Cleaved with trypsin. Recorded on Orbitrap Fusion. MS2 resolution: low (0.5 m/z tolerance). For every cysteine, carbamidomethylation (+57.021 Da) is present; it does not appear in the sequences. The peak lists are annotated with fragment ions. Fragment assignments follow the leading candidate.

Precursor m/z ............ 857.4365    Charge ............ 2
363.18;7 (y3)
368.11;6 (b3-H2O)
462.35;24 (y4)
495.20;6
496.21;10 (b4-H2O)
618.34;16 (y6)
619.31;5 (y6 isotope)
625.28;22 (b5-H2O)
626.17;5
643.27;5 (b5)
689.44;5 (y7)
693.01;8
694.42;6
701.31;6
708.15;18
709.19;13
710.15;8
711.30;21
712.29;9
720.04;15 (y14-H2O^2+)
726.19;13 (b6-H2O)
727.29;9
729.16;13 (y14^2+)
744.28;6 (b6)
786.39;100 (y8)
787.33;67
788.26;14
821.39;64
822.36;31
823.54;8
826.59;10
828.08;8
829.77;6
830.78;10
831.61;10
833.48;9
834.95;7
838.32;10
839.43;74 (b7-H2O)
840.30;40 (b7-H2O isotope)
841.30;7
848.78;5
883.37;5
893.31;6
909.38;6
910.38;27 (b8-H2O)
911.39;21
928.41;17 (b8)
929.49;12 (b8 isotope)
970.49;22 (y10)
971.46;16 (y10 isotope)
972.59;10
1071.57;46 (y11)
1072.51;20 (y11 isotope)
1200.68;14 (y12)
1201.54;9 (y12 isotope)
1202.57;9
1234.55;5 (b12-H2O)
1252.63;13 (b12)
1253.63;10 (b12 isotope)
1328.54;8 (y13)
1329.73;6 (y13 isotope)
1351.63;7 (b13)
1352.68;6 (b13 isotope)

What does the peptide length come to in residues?
Peptide length = 16 residues.

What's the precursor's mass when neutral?
1712.858 Da, where the mass equals 2 times (m/z − 1.00728).

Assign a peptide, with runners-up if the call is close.
EQQQETIAPAGVVTDK
Estimated confidence: confident

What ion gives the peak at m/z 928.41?
It is b8 at m/z 928.41: the first 8 residues (EQQQETIA), charge 1+.

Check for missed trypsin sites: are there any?
No.